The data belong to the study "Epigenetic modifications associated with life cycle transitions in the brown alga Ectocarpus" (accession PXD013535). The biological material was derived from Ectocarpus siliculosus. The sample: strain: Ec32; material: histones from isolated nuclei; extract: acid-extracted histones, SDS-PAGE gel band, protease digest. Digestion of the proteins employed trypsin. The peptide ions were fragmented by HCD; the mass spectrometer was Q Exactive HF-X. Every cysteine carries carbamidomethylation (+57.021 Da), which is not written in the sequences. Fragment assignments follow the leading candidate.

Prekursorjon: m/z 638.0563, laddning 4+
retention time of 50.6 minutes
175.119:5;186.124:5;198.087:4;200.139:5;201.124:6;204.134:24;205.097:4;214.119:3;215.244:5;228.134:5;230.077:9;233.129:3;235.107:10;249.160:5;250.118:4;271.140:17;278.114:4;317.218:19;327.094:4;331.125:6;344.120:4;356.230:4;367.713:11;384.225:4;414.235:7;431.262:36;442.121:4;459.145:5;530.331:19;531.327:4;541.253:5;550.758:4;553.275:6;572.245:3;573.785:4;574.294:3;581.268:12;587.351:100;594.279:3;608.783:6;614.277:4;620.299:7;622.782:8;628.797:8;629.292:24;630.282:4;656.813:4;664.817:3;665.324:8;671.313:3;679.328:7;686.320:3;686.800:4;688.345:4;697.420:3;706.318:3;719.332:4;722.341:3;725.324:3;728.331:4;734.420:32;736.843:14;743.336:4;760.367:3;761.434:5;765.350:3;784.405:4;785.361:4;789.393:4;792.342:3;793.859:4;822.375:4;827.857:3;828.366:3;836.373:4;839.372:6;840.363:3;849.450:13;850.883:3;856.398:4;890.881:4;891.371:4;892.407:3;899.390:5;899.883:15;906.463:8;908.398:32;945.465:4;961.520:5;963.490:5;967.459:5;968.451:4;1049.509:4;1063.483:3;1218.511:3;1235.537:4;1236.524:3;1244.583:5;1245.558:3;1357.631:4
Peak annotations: y2 at 204.134, y3 at 317.218, y4 at 431.262, y5 at 530.331, y6 at 587.351, y7 at 734.420, y7^2 at 367.713, y8 at 849.450, y9 at 906.463, y10 at 963.490, b4 at 331.125, b6 at 581.268, b8 at 725.324, b9 at 839.372, b10 at 967.459, b11^2 at 541.253, b12^2 at 622.782, b13^2 at 679.328, b14^2 at 736.843, b15^2 at 793.859, b16^2 at 822.375, b17^2 at 850.883, b18^2 at 908.398, y2-H2O at 186.124, y4-NH3 at 414.235, b3-H2O at 198.087, b11-H2O at 1063.483, b12-NH3^2 at 614.277, b14-NH3^2 at 728.331, b18-H2O^2 at 899.390, b18-NH3^2 at 899.883, a6 at 553.275, NL-CO internal at 200.139, FG internal at 205.097, VN internal at 214.119, NL internal at 228.134, DN internal at 230.077, NY-CO internal at 250.118, GVN internal at 271.140, NY internal at 278.114, DNGG internal at 344.120, GVNL internal at 384.225
Assignment: GSADLHGSNKNYIDNGGDFGVNLGK
Conf.: 99%
Competing matches: none in contention
Error: +0.7 ppm | Intensity explained: 65% | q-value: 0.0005 | Stretches of unproven order: G1-D4, L5-H6, G7-S8, G24-K25